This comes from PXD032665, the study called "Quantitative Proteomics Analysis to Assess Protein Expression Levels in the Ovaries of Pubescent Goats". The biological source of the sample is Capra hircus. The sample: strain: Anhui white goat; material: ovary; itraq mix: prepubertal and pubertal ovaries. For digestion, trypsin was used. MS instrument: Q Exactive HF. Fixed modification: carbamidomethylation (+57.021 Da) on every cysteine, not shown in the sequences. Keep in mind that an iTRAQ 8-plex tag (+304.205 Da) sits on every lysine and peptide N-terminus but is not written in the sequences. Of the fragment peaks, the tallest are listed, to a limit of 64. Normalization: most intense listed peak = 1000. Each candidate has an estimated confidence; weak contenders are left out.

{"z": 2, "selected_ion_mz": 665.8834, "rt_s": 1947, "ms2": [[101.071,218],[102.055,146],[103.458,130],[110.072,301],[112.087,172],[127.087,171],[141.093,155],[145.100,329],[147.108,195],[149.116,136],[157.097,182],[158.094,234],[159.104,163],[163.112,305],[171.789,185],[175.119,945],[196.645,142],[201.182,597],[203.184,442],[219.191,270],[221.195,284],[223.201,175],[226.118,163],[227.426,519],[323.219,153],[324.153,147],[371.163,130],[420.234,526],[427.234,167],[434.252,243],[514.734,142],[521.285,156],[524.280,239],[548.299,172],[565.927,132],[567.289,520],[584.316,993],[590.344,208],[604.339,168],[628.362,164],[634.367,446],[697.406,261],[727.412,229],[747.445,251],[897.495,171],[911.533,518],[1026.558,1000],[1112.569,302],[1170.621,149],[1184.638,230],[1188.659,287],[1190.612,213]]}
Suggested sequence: DTLIPPQSR (highly likely)
Theoretical neutral mass: 1329.7559 Da
Precursor error: -2.8 ppm
Bonds covered: 5 of 8
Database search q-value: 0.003
Observed mass: 1329.752 Da
Order not shown by the fragments: P5-S8
Fragment matches: y1 +R (175.119), y5 (584.316), y6 +I (697.406), y8 +TL (911.533), b1 +D (420.234), b2 +T (521.285), b3 +L (634.367), b4 +I (747.445), y1-NH3 (158.094), y5-NH3 (567.289), immonium Q (101.071), immonium R-NH3 (112.087)